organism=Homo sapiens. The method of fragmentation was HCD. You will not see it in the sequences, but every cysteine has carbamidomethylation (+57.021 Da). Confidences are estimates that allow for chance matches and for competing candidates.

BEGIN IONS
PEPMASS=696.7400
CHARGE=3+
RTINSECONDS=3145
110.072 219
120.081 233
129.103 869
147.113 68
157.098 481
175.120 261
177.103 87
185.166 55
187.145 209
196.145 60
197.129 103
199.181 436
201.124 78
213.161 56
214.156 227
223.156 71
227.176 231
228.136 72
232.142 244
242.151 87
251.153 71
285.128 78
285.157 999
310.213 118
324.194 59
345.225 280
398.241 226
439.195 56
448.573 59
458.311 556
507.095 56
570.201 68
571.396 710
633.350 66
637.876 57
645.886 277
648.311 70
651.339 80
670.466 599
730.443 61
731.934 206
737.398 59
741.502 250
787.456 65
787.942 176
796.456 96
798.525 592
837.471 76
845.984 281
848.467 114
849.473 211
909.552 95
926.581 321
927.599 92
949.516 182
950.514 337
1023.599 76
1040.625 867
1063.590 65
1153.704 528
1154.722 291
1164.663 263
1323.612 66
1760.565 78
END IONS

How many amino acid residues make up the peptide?
20 residues in total.

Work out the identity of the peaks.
[(110.072, "imm H"), (129.103, "a2"), (157.098, "b2"), (175.120, "y1"), (185.166, "internal IV-CO"), (199.181, "internal IL-CO"), (213.161, "internal IV"), (214.156, "internal QI-CO"), (223.156, "internal HL-CO"), (227.176, "internal IL"), (228.136, "internal VQ"), (232.142, "y2"), (242.151, "internal QI"), (251.153, "internal HL"), (285.157, "b3"), (345.225, "y3"), (398.241, "b4"), (439.195, "internal EATH"), (458.311, "y4"), (571.396, "y5"), (645.886, "y12(2+)"), (670.466, "y6"), (731.934, "y14(2+)"), (741.502, "y7"), (787.456, "y15-H2O(2+)"), (787.942, "y15-NH3(2+)"), (796.456, "y15(2+)"), (798.525, "y8"), (837.471, "y16-NH3(2+)"), (845.984, "y16(2+)"), (909.552, "y9-NH3"), (926.581, "y9"), (1023.599, "y10-NH3"), (1040.625, "y10"), (1153.704, "y11")]

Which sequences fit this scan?
- GVQIVEATHLNQGAVILLGR, probability 99%

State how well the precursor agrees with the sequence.
Calc. m/z 696.7357, error +6.2 ppm.

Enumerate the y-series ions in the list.
y1, y2, y3, y4, y5, y6, y7, y8, y9, y10, y11, y12, y14, y15 and y16.

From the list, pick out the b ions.
b2, b3 and b4.